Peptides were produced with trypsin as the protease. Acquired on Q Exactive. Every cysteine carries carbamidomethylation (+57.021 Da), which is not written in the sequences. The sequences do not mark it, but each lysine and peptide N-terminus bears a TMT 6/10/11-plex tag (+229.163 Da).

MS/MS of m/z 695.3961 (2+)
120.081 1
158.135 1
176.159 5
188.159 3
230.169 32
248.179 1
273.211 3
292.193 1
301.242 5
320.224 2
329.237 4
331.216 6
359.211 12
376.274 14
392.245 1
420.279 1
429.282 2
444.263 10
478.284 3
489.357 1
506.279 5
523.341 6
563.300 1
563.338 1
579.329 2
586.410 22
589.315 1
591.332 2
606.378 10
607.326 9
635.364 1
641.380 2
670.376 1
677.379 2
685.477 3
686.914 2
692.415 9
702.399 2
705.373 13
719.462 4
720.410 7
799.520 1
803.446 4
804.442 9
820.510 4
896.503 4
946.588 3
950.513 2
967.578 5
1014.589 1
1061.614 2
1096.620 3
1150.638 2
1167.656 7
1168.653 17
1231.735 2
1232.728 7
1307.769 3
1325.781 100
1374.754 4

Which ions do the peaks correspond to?
376.274 is y1 +K | 523.341 is y2 +F | 670.376 is y3 +M[Oxidation] | 359.211 is b1 +E | 506.279 is b2 +F | 607.326 is b3 +T | 720.410 is b4 +I | 606.378 is y3-64 | 719.462 is y4-64 | 820.510 is y5-64 | 967.578 is y6-64 | 589.315 is b3-18 | 702.399 is b4-18 | 803.446 is b5-64 | 950.513 is b6-64 | 331.216 is a1 | 478.284 is a2 | 579.329 is a3 | 692.415 is a4 | 120.081 is imm F | 230.169 is tag ion

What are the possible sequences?
EFTIM[Oxidation]FK (very strong, 99%)

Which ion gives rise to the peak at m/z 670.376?
What appears at m/z 670.376 is y3, namely the last 3 residues (MFK), charge 1+.

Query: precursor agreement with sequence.
Theoretical m/z = 695.3963, thus error = -0.2 ppm.